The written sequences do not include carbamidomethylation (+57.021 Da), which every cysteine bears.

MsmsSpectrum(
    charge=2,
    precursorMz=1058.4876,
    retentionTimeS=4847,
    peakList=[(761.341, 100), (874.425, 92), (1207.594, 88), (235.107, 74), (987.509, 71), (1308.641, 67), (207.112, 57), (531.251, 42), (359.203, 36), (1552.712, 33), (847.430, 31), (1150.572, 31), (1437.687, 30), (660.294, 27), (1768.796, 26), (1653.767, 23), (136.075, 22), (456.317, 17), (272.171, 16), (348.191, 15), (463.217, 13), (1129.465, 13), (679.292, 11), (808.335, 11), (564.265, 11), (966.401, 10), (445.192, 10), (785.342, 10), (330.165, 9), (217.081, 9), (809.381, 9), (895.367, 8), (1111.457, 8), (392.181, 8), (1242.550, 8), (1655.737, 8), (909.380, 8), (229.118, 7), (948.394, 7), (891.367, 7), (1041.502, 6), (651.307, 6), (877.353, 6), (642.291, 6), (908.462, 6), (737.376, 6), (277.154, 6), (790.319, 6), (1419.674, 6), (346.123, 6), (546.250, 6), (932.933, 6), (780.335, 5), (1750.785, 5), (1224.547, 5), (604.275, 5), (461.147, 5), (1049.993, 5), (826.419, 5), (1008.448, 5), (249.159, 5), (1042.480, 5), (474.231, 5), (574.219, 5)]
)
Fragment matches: y_7 (761.34), y_8 (874.43), y_11 (1207.59), b_2 (235.11), y_9 (987.51), y_12 (1308.64), a_2 (207.11), y_5 (531.25), y_3 (359.20), y_14 (1552.71), y_10 (1150.57), y_13 (1437.69), y_6 (660.29), y_16 (1768.80), y_15 (1653.77), imm Y (136.08), y_2 (272.17), b_3 (348.19), b_4 (463.22), b_10 (1129.47), b_6 (679.29), b_7 (808.34), b_5 (564.27), b_9 (966.40), internal LDTD (445.19), internal LDT (330.17), internal DT (217.08), b_10-H2O (1111.46), internal YLD (392.18), b_11 (1242.55), b_8 (909.38), internal LD (229.12), b_9-H2O (948.39), b_8-H2O (891.37), internal YL (277.15), b_7-H2O (790.32), y_13-H2O (1419.67), internal TDE (346.12), b_5-H2O (546.25), a_7 (780.34), y_16-H2O (1750.79), b_11-H2O (1224.55), internal DTDE (461.15), internal YL-CO (249.16), y_4 (474.23)
Interpretation: AYLDTDETGYIITEGDSPR (99%)
Modifications: none | Monoisotopic mass: 2114.9644 Da | Precursor mass error: -1.8 ppm | Share of listed intensity explained: 87% | Cleavages seen: 16 of 18 | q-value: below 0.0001

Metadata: Protease: trypsin. The measurements used Orbitrap Exploris 480 as the mass spectrometer and HCD for fragmentation.